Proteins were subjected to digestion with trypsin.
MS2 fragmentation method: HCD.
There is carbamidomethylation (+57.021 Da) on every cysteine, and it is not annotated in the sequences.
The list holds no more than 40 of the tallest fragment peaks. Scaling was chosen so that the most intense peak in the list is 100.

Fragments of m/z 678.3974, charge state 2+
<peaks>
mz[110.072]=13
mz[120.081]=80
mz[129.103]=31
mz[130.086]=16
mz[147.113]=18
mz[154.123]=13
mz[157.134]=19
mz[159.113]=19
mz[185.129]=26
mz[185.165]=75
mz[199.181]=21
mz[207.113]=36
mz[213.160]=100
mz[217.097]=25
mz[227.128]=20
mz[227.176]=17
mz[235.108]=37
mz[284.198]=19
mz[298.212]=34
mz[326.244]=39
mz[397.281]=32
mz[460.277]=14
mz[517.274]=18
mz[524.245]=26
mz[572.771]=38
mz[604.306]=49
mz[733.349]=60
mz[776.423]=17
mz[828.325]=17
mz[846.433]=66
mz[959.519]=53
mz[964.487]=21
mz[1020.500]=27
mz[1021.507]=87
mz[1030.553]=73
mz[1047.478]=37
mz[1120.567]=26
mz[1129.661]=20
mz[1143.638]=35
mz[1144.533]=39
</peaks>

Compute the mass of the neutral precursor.
Take the m/z, subtract 1.00728, multiply what remains by 2, and you get 1354.780 Da.

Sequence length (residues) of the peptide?
12 residues.

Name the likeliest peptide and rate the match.
VLIALLESNQQK
Probability: 99%

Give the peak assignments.
147.113 → y1
517.274 → y4
604.306 → y5
733.349 → y6
846.433 → y7
959.519 → y8
1030.553 → y9
1143.638 → y10
213.160 → b2
326.244 → b3
397.281 → b4
129.103 → y1-18
130.086 → y1-17
185.165 → a2
157.134 → internal IA-28
185.129 → internal IA
199.181 → internal LI-28
227.176 → internal LI
298.212 → internal LIA